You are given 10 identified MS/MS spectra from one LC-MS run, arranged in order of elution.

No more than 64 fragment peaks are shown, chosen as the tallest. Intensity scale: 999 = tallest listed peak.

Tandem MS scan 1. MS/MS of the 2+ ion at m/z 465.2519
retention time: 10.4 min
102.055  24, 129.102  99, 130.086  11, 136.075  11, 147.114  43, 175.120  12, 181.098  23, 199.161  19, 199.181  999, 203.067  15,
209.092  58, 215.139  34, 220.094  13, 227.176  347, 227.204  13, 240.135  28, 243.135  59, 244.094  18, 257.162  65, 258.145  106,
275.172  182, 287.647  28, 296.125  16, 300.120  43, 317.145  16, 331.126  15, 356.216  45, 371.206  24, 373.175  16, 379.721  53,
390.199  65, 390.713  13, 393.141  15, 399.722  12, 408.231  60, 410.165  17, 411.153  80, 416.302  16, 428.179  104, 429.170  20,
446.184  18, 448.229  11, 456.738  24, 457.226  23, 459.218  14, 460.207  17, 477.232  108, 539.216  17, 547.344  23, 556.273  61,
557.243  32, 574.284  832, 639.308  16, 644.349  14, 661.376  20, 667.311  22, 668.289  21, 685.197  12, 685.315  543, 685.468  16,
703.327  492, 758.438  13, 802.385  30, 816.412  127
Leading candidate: LIEPSDQK (almost certain)
Assignments:
y1 147.114
y2 275.172
y3 390.199
y4 477.232
y5 574.284
y5²⁺ 287.647
y6 703.327
y7 816.412
b2 227.176
b3 356.216
y1-H2O 129.102
y1-NH3 130.086
y2-H2O 257.162
y2-NH3 258.145
y3-NH3 373.175
y4-H2O 459.218
y4-NH3 460.207
y5-H2O 556.273
y6-H2O 685.315
a2 199.181
prec-NH3²⁺ 456.738
int. SD 203.067
int. IE-CO 215.139
int. IE 243.135
int. DQ 244.094
int. PSD 300.120
int. SDQ 331.126
int. PSDQ 428.179
immonium E 102.055

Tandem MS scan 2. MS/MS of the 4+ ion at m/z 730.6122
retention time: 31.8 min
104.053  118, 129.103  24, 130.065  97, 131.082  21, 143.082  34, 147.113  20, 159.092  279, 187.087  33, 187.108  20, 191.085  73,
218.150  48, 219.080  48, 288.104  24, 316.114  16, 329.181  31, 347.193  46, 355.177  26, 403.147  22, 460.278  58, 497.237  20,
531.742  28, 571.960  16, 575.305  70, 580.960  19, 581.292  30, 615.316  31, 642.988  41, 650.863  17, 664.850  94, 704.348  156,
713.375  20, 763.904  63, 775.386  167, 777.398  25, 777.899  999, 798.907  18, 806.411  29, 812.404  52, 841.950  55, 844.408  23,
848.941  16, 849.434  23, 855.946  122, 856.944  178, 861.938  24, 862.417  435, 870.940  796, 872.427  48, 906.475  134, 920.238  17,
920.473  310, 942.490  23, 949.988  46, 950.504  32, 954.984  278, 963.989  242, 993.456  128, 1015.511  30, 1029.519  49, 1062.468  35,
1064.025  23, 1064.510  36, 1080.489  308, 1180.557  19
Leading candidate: GSSGSTRPLRTEVPEWVSMSAEDIEAK (almost certain)
Assignments:
y1 147.113
y2 218.150
y3 347.193
y4 460.278
y5 575.305
y6 704.348
y7 775.386
y8 862.417
y9 993.456
y9²⁺ 497.237
y10 1080.489
b12²⁺ 615.316
b13²⁺ 664.850
b14²⁺ 713.375
b15²⁺ 777.899
b16²⁺ 870.940
b16³⁺ 580.960
b17²⁺ 920.473
b18²⁺ 963.989
b19²⁺ 1029.519
y1-H2O 129.103
y3-H2O 329.181
y8-H2O 844.408
y10-H2O²⁺ 531.742
b16-H2O²⁺ 861.938
b18-H2O²⁺ 954.984
b20-H2O²⁺ 1064.025
b20-NH3²⁺ 1064.510
int. VS 187.108
int. SM-CO 191.085
int. SM 219.080
int. AED 316.114
int. SAED 403.147
immonium M 104.053
immonium W 159.092
b16³⁺ iso1 581.292

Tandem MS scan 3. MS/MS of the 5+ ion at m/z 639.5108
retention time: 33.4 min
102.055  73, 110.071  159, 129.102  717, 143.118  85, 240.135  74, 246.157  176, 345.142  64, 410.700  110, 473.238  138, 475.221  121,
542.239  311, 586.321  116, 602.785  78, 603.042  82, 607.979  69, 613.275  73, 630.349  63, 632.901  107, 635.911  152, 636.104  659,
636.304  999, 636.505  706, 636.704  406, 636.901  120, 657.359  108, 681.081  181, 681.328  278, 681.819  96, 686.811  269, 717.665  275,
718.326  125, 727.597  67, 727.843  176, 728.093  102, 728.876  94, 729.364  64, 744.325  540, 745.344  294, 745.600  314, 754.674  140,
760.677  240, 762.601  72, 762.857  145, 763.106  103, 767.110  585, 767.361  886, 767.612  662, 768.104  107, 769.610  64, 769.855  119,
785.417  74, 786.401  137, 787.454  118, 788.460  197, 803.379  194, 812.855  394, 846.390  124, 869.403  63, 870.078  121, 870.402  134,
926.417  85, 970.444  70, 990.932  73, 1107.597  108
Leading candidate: KSAADLAEKEGLENIHDFFEESSRDEAR (almost certain)
Assignments:
y2 246.157
y7²⁺ 410.700
y8²⁺ 475.221
y10²⁺ 613.275
y11²⁺ 686.811
y12²⁺ 744.325
y13²⁺ 812.855
y13³⁺ 542.239
y14²⁺ 869.403
y15²⁺ 926.417
y16²⁺ 990.932
y18³⁺ 717.665
y19³⁺ 760.677
y20³⁺ 803.379
y21³⁺ 846.390
y22³⁺ 870.078
b5 473.238
b6 586.321
b7 657.359
b8 786.401
b14²⁺ 728.876
b15²⁺ 785.417
b17³⁺ 607.979
prec-H2O⁵⁺ 635.911
prec-NH3⁵⁺ 636.104
int. SAAD 345.142
immonium E 102.055
immonium H 110.071
prec-NH3⁵⁺ iso1 636.304
prec-NH3⁵⁺ iso2 636.505
prec-NH3⁵⁺ iso3 636.704

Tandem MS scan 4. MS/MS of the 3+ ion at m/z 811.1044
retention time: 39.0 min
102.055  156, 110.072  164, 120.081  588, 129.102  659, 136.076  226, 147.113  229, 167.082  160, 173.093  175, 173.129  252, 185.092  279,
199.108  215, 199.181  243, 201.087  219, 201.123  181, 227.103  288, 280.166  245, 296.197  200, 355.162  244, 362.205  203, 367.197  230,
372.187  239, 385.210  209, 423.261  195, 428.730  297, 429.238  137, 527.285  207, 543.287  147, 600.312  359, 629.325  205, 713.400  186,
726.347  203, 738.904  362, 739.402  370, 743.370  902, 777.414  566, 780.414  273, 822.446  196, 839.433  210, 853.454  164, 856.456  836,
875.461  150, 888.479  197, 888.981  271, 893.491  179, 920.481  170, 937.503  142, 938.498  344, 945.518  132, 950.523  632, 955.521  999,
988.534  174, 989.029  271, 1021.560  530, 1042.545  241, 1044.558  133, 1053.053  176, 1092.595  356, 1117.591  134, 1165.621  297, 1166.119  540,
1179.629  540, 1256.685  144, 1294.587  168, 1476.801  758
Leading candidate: NGKTDLNLVPSISAAGIEEVYLK (highly likely)
Assignments:
y1 147.113
y3 423.261
y6 780.414
y7 893.491
y8 950.523
y9 1021.560
y10 1092.595
y11 1179.629
y14 1476.801
y14²⁺ 738.904
b6 629.325
b7 743.370
b7²⁺ 372.187
b8 856.456
b8²⁺ 428.730
b9 955.521
y1-H2O 129.102
b7-NH3 726.347
b8-NH3 839.433
b9-H2O 937.503
b9-NH3 938.498
int. PS-H2O 167.082
int. SI-CO 173.129
int. PS 185.092
int. SI 201.123
int. PSIS 385.210
int. PSISAA 527.285
immonium E 102.055
immonium Y 136.076
y14²⁺ iso1 739.402
Apparently also in the isolation window: KFDTNVAVNNVSFSVNKGEIFAFLGPNGAGK (4+, m/z 811.18): y6 543.287, y7 600.312, y8 713.400, b8 875.461

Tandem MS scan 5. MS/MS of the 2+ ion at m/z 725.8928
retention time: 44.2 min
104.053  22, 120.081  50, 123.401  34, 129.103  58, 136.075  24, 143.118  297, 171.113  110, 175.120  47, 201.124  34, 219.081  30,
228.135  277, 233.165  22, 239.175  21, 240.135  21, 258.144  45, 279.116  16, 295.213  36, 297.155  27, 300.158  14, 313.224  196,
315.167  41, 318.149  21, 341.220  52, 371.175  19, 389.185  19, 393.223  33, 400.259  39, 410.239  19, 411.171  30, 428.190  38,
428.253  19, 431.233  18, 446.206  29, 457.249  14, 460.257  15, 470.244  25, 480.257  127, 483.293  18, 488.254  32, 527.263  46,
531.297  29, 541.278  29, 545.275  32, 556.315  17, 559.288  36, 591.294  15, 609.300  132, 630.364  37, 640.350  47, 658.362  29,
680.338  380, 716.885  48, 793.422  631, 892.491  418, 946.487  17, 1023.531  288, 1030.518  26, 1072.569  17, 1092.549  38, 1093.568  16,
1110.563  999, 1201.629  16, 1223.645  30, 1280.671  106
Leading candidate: GLGISMVIAESFAR (almost certain)
Assignments:
y1 175.120
y3 393.223
y4 480.257
y5 609.300
y6 680.338
y7 793.422
y8 892.491
y9 1023.531
y10 1110.563
y11 1223.645
y12 1280.671
b2 171.113
b3 228.135
b4 341.220
b5 428.253
b6 559.288
b7 658.362
y5-H2O 591.294
y10-H2O 1092.549
b5-H2O 410.239
b6-H2O 541.278
b7-H2O 640.350
a2 143.118
a4 313.224
a5 400.259
a6 531.297
a7 630.364
prec-H2O²⁺ 716.885
int. IS 201.124
int. SM 219.081
int. GIS-H2O 240.135
int. GIS 258.144
int. SMV 318.149
int. GISM 389.185
int. ISMV 431.233
immonium M 104.053
immonium F 120.081

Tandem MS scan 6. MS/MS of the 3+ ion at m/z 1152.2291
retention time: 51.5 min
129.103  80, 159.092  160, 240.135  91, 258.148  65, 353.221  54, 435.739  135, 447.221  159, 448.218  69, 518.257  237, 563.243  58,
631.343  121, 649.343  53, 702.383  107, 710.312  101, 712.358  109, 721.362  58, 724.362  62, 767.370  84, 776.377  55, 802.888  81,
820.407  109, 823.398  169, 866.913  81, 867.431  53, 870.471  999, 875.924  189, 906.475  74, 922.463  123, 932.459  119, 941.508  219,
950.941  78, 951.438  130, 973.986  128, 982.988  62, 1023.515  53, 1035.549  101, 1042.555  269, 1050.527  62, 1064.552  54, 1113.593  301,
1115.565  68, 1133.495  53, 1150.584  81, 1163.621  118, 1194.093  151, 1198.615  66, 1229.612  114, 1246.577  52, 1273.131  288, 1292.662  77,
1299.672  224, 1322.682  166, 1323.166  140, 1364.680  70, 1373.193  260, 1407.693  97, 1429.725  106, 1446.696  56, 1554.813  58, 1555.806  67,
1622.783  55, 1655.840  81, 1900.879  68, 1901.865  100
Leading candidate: EYKHPAGLMDVLSIPEMDETYLVLFDESGR (highly likely)
Assignments:
y4 448.218
y5 563.243
y6 710.312
y7 823.398
y8 922.463
y9 1035.549
y10 1198.615
y11 1299.672
y16 1900.879
y16²⁺ 950.941
b13²⁺ 721.362
b14 1554.813
b24²⁺ 1373.193
b25²⁺ 1446.696
b13-H2O²⁺ 712.358
b24-NH3²⁺ 1364.680
y16²⁺ iso1 951.438
b14 iso1 1555.806

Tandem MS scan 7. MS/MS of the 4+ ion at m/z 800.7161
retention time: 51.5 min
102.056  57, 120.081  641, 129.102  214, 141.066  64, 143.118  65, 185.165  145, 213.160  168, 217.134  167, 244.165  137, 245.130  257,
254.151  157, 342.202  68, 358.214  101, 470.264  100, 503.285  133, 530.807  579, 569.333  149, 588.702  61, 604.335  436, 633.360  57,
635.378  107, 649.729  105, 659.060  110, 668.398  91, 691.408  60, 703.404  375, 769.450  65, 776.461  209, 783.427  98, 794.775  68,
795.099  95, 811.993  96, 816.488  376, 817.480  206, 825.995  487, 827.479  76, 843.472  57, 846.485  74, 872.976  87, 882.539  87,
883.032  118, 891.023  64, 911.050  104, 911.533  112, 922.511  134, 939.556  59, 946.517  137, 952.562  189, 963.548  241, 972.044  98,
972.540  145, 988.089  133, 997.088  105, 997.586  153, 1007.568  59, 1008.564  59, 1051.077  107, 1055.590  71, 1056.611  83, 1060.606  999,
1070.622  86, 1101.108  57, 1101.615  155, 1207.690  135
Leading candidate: LVEQVVDKGSKVVIGVLGTAFPFIVTGTTPK (almost certain)
Assignments:
y2 244.165
y5 503.285
y6 604.335
y7 703.404
y8 816.488
y9 963.548
y10 1060.606
y10²⁺ 530.807
y11 1207.690
b2 213.160
b3 342.202
b4 470.264
b5 569.333
b6 668.398
b7 783.427
b8 911.533
b10 1055.590
b13²⁺ 691.408
b15²⁺ 776.461
b16²⁺ 825.995
b17²⁺ 882.539
b17³⁺ 588.702
b18²⁺ 911.050
b20²⁺ 997.088
b21²⁺ 1070.622
b28³⁺ 952.562
y1-H2O 129.102
y9-NH3 946.517
b12-NH3²⁺ 633.360
b16-NH3²⁺ 817.480
b20-H2O²⁺ 988.089
a2 185.165
int. FP-CO 217.134
int. FP 245.130
int. PFI 358.214
immonium E 102.056
immonium F 120.081
b20²⁺ iso1 997.586

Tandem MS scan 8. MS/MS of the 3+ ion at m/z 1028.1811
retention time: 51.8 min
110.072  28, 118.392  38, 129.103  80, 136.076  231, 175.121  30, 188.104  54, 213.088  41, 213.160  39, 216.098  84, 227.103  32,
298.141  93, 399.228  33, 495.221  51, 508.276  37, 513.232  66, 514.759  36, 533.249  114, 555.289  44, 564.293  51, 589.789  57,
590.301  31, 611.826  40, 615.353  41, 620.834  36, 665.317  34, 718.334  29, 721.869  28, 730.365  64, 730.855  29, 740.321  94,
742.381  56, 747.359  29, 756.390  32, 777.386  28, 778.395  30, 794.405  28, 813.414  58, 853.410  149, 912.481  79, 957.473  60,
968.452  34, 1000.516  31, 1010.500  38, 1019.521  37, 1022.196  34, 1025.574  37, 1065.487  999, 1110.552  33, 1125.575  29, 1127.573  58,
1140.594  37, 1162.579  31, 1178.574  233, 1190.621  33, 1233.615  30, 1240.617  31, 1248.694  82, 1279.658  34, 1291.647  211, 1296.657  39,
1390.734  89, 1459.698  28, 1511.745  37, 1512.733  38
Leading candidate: NTPEAPIAYAVIDSSYVILPDIGYSEER (highly likely)
Assignments:
y1 175.121
y6 740.321
y7 853.410
y9 1065.487
y9²⁺ 533.249
y10 1178.574
y10²⁺ 589.789
y11 1291.647
y12 1390.734
y13²⁺ 777.386
b2 216.098
b5 513.232
b8 794.405
b9 957.473
b11 1127.573
y18-NH3²⁺ 1019.521
b5-H2O 495.221
b10-H2O 1010.500
b11-NH3 1110.552
b15-H2O 1511.745
b15-NH3 1512.733
a2 188.104
prec-H2O³⁺ 1022.196
int. PD 213.088
int. VI 213.160
int. PE 227.103
int. PEA 298.141
int. AVID 399.228
int. PEAPI 508.276
int. PIAYAV 615.353
immonium Y 136.076

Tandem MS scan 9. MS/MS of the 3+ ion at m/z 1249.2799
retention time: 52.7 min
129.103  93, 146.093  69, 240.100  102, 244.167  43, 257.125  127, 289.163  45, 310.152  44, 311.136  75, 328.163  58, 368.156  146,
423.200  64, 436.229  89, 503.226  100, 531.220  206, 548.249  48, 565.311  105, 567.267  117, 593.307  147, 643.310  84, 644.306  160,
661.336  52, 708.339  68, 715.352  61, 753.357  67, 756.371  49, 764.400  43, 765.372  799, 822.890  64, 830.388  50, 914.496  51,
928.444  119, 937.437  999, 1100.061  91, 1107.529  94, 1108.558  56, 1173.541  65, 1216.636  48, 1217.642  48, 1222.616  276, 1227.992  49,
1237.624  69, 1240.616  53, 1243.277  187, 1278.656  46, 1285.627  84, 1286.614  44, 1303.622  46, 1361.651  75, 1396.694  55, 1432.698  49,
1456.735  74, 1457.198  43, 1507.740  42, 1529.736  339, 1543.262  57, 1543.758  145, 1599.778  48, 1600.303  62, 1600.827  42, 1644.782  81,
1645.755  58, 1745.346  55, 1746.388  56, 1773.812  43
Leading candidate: QQAGYLADEDVLKIESVLEDPATH(ox)GIPSWMFNR (almost certain)
Assignments:
y2 289.163
y3 436.229
y4 567.267
y5 753.357
y7 937.437
y9 1107.529
y11 1361.651
y12 1432.698
y13 1529.736
y13²⁺ 765.372
y14 1644.782
y14²⁺ 822.890
y15 1773.812
y22²⁺ 1278.656
y26²⁺ 1507.740
y27²⁺ 1543.262
y28²⁺ 1599.778
y31²⁺ 1745.346
b2 257.125
b3 328.163
b5 548.249
b6 661.336
b12 1303.622
y12-NH3²⁺ 708.339
y13-H2O²⁺ 756.371
b2-NH3 240.100
b3-H2O 310.152
b3-NH3 311.136
b4-NH3 368.156
b5-NH3 531.220
b6-NH3 644.306
b7-NH3 715.352
b12-H2O 1285.627
b12-NH3 1286.614
b14-NH3²⁺ 764.400
b20-H2O²⁺ 1100.061
b26-NH3²⁺ 1396.694
prec-H2O³⁺ 1243.277
int. PATH(ox) 423.200
int. PATH(ox)GI 593.307
y27²⁺ iso1 1543.758

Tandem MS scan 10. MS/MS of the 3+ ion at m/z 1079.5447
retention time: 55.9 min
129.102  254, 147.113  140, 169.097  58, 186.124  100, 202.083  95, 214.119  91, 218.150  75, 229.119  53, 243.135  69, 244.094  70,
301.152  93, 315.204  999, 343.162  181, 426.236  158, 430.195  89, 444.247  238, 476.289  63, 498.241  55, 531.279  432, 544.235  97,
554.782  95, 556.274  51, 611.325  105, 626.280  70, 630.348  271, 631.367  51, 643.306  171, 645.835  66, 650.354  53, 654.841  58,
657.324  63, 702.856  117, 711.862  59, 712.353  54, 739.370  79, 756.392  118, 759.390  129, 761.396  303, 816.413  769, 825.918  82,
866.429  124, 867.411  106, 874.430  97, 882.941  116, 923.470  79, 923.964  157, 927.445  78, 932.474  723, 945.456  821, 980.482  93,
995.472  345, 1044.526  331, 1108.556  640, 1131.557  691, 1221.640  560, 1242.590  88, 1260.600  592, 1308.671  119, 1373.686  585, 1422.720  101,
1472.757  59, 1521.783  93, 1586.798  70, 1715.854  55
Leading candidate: KLSFSSSEEIISNVENVLESVEGEVSEPAK (almost certain)
Assignments:
y1 147.113
y2 218.150
y3 315.204
y4 444.247
y5 531.279
y6 630.348
y7 759.390
y8 816.413
y9 945.456
y10 1044.526
y11 1131.557
y12 1260.600
y13 1373.686
y14 1472.757
y15 1586.798
y16 1715.854
b4 476.289
b6 650.354
b8 866.429
b9 995.472
b9²⁺ 498.241
b10 1108.556
b10²⁺ 554.782
b11 1221.640
b11²⁺ 611.325
b12 1308.671
b12²⁺ 654.841
b13 1422.720
b13²⁺ 711.862
b14 1521.783
b14²⁺ 761.396
b15²⁺ 825.918
b16²⁺ 882.941
b17²⁺ 932.474
y1-H2O 129.102
y4-H2O 426.236
y9-H2O 927.445
y12-H2O 1242.590
b12-H2O²⁺ 645.835
b13-H2O²⁺ 702.856
b16-NH3²⁺ 874.430
b17-H2O²⁺ 923.470
b17-NH3²⁺ 923.964
int. PA 169.097
int. NV-CO 186.124
int. SN 202.083
int. NV 214.119
int. VE 229.119
int. EI 243.135
int. EN 244.094
int. SNV 301.152
int. NVE 343.162
int. SNVE 430.195

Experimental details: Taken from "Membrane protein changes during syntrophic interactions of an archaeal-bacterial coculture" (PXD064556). The study's record names Nitratidesulfovibrio vulgaris str. Hildenborough and Methanococcus maripaludis S2. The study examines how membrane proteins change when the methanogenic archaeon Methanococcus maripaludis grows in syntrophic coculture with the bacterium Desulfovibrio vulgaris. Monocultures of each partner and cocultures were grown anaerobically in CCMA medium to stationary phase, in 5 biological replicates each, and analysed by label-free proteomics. The sample: treatment: monoculture; material: whole cells; medium: CCMA medium, anaerobic, 37 °C; time: stationary phase. The proteins underwent trypsin digestion. Acquisition: HCD on Orbitrap Exploris 480.